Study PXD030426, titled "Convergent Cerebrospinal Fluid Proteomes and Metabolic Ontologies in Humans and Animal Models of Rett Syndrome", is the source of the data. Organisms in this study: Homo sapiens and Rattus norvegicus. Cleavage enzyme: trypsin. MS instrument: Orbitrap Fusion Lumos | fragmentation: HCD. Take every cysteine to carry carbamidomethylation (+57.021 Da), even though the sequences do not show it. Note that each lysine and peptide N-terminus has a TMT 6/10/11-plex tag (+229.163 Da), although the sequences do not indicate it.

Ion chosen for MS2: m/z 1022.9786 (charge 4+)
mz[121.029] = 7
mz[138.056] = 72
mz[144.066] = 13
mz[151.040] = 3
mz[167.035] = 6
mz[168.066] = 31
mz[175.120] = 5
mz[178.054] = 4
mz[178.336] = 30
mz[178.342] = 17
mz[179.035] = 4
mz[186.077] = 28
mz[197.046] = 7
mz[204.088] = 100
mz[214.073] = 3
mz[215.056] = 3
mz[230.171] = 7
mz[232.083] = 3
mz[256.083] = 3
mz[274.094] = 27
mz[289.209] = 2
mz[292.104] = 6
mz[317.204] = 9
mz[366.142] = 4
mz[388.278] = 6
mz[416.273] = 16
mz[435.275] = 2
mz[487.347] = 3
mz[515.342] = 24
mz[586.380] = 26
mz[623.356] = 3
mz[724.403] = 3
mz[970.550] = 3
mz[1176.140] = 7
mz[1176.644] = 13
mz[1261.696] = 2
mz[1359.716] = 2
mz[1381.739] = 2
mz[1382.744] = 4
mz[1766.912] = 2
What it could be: unassigned
Precursor neutral mass: 4087.885 Da